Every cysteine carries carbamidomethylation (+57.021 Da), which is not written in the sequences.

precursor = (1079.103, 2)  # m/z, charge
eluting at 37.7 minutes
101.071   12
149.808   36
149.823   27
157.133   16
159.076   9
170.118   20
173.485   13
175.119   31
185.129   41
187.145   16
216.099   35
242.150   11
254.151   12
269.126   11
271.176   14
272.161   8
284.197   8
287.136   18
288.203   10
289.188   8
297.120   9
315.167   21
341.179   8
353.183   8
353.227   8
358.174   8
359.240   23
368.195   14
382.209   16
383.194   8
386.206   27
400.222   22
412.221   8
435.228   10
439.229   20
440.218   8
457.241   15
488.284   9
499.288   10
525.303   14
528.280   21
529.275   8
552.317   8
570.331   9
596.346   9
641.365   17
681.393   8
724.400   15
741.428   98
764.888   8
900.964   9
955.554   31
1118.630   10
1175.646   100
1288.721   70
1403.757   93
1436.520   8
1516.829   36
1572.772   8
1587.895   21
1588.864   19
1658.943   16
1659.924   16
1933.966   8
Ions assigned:
y1 175.119
y2 288.203
y3 359.240
y4 488.284
y7 741.428
y8 955.554
y9 1118.630
y10 1175.646
y11 1288.721
y12 1403.757
y13 1516.829
y14 1587.895
y15 1658.943
b2 185.129
b3 272.161
b4 400.222
b5 499.288
b6 570.331
b7 641.365
y2-NH3 271.176
y7-NH3 724.400
b3-H2O 254.151
b4-H2O 382.209
b4-NH3 383.194
b6-H2O 552.317
a2 157.133
AS internal 159.076
SQ internal 216.099
VAA internal 242.150
ASQ-H2O internal 269.126
ASQ internal 287.136
SQV internal 315.167
ASQV internal 386.206
GYK[+86.0368] internal 435.228
Imm-Q 101.071
Candidate peptides: {"IASQVAALDLGYK[+86.0368]PGVEAIR": "strong, 90%"}
PTMs: hydroxyisobutyrylation on K13; Calculated mass: 2156.1841 Da; Explained intensity: 71%; Backbone bonds with an ion: 16 of 19; Observed mass: 2156.191 Da

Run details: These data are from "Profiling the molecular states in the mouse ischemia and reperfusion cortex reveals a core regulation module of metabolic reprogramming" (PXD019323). Source organism: Mus musculus. The study examines how lactate accumulating during the ischemia stage of ischemic stroke affects brain injury through protein lysine lactylation. Label-free proteome and lactylproteome profiling compared mouse ischemic cortex from sham mice, mice after 6 h ischemia, and mice after 1.5 h ischemia plus 24 h reperfusion, with three replicates per group. Protease used: trypsin. Spectra were acquired by HCD fragmentation; the instrument was Q Exactive Plus.